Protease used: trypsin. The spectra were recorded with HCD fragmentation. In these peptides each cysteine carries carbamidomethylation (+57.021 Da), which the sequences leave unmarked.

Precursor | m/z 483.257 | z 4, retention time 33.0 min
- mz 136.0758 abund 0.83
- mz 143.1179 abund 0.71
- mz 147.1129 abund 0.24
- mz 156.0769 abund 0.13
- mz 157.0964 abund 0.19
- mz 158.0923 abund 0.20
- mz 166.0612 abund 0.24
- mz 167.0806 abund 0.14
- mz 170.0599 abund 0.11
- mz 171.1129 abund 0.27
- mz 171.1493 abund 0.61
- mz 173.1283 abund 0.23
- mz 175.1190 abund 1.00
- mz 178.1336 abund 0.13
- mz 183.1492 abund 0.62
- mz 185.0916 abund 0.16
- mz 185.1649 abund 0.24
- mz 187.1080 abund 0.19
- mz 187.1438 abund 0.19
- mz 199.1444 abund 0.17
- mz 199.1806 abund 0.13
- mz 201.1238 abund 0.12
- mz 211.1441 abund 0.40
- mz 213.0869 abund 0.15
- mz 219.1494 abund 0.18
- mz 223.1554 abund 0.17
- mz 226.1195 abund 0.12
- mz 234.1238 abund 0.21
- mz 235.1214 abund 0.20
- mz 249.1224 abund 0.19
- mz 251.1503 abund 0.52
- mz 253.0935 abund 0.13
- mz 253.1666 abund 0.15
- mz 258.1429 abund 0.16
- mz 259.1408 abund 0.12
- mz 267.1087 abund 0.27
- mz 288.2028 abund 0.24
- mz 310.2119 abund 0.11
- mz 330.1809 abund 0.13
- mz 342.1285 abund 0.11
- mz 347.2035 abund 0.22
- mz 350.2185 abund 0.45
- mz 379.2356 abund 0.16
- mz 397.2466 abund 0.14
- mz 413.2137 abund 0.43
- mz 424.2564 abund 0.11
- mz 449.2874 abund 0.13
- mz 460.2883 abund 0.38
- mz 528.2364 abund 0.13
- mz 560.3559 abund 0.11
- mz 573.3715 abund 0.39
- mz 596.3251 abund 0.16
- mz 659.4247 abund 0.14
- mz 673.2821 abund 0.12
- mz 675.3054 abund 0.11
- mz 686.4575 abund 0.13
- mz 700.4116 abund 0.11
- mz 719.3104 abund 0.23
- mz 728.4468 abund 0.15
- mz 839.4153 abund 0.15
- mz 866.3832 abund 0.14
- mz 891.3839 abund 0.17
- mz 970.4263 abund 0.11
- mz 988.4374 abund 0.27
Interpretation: VVLHPIVSPPSEFDHEK (confident)
Chemical formula: C89H136N22O26; Share of listed intensity explained: 18%; Bond coverage: 9 of 16; Neutral mass: 1928.999 Da; Stretches of unproven order: L3-H4, P5-I6, V7-P9, S11-E12, H15-E16
Marked peaks: y1 = 147.1129 | a2 = 171.1493 | b2 = 199.1444 | y2-H2O = 258.1429 | y3 = 413.2137 | b4 = 449.2874 | y4 = 528.2364 | b6 = 659.4247 | y5 = 675.3054 | y7 = 891.3839 | y8-H2O = 970.4263 | y8 = 988.4374